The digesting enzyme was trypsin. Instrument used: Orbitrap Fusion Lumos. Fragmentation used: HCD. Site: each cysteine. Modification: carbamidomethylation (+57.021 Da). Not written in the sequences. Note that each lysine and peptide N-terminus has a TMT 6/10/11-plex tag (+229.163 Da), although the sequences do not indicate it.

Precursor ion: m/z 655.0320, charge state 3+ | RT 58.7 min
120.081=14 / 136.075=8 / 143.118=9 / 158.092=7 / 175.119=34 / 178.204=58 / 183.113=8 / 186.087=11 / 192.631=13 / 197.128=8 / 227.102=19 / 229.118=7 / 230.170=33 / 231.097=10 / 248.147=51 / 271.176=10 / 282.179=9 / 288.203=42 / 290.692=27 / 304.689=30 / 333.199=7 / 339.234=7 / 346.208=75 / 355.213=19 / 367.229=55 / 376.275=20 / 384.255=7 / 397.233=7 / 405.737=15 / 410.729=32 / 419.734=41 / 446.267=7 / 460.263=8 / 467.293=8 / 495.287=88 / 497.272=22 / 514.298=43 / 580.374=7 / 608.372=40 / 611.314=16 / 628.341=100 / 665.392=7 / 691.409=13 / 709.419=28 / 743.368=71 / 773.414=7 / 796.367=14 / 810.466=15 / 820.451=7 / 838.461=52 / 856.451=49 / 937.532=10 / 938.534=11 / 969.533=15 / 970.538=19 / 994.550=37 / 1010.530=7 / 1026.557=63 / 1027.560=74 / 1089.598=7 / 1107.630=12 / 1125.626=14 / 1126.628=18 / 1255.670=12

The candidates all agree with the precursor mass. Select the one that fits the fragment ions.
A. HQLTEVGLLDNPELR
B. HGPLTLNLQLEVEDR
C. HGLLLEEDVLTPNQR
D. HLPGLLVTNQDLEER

Which one? A, HQLTEVGLLDNPELR. b and y ions that find a matching peak: 21 for A, 2 for B, 2 for C and 2 for D.

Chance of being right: 99%
Fragment ions:
628.341	y5
495.287	b2
346.208	b4-H2O^2
1027.560	y9 13C
743.368	y6
1026.557	y9
367.229	b1
838.461	b5
248.147	b2^2
856.451	y7
514.298	y4
288.203	y2
419.734	b5^2
608.372	b3
994.550	b7
175.119	y1
230.170	cleaved tag
410.729	b5-H2O^2
304.689	b3^2
709.419	b4
497.272	y4-NH3
355.213	b4^2
227.102	int PE
1126.628	y10 13C
611.314	y5-NH3
810.466	a5
969.533	y8
1125.626	y10
691.409	b4-H2O
1107.630	b8
938.534	b6 13C
231.097	int TE
271.176	y2-NH3
937.532	b6
460.263	b6-H2O^2
467.293	a2
339.234	a1
229.118	int EV
580.374	a3
158.092	y1-NH3
820.451	b5-H2O